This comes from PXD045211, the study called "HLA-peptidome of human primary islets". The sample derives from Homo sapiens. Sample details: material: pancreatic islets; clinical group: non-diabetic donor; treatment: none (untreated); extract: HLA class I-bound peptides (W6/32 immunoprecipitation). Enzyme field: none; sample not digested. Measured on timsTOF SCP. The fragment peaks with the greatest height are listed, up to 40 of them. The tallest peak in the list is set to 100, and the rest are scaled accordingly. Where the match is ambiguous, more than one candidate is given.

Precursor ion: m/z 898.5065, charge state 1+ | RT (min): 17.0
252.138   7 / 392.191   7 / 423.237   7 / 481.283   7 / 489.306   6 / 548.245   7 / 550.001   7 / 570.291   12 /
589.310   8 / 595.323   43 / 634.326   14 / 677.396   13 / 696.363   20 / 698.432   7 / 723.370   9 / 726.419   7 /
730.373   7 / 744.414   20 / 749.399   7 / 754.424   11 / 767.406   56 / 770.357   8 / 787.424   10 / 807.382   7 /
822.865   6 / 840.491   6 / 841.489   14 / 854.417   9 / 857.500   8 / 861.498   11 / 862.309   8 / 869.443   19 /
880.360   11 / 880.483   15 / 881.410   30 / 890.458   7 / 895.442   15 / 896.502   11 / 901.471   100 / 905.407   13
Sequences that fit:
1. GPPGTGKTAL 99%
PTMs: none | Error: +8.1 ppm | Explained intensity: 34% | Protein match: RuvB-like 1 (RUVBL1, Q9Y265) | Position in protein: 70-79 | Species: Homo sapiens | Order taken from the database: G4-T5, G6-K7
Assigned peaks:
767.406,b(9)
595.323,b(7)
744.414,y(8)
696.363,b(8)
880.483,p-H2O
841.489,y(9)
252.138,b(3)
392.191,b(5)-H2O
726.419,y(8)-H2O
749.399,b(9)-H2O
489.306,y(5)